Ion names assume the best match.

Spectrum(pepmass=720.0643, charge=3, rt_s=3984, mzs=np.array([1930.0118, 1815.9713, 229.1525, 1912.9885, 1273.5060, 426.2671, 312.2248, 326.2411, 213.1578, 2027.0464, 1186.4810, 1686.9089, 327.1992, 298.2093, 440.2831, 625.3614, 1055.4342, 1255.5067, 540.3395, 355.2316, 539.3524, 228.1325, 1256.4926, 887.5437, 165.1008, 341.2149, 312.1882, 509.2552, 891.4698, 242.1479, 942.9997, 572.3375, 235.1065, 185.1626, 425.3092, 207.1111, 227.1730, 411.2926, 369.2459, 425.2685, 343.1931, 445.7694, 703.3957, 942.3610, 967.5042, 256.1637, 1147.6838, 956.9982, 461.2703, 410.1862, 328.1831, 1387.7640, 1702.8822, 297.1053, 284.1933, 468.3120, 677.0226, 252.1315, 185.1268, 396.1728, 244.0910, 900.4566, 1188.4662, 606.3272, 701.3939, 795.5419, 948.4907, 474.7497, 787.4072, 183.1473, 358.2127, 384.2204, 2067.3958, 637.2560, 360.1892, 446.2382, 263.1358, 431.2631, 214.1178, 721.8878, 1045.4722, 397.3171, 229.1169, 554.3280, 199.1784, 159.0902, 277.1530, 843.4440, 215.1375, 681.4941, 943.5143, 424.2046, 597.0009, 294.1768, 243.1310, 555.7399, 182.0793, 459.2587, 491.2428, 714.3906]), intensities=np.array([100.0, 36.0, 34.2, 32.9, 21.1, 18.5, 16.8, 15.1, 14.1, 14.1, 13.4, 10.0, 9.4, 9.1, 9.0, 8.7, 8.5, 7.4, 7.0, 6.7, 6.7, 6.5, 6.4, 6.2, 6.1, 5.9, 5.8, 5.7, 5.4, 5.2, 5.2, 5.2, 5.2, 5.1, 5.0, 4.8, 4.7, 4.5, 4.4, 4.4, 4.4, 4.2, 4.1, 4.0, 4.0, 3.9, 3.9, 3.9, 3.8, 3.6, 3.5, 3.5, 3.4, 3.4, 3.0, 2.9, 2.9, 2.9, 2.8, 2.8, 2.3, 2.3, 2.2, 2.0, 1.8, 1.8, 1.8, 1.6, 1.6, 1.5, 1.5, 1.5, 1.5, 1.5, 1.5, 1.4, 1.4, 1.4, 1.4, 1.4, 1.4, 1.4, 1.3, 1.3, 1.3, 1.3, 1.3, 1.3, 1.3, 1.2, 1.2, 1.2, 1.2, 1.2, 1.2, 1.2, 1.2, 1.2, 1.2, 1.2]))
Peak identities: y2 = 229.15, y3 = 343.19, b2 = 228.13, b3 = 341.21, b7 = 891.47, b7^2 = 446.24, b8 = 948.49, b8^2 = 474.75, b12 = 1387.76, b15 = 1815.97, b16 = 1930.01, b17 = 2027.05, b16-NH3 = 1912.99, b16-NH3^2 = 957.00, internal LT = 215.14, internal QL = 242.15, internal IE = 243.13, internal EN = 244.09, internal PLT-H2O = 294.18, internal PLT = 312.19, internal PLTK = 440.28, immonium W = 159.09
Suggested sequence: VQLQREHGPLTKWIENPI [0.90]
Matched intensity: 44%
Bonds covered: 8 of 17
Protein: Large ribosomal subunit protein uL16 (rpl-10L, Q09533)
Taxon: Caenorhabditis elegans
Observed mass: 2157.171 Da

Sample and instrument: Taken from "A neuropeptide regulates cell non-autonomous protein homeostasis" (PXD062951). organism=Caenorhabditis elegans. Sample preparation did not include digestion with a protease. Instrument = Q Exactive.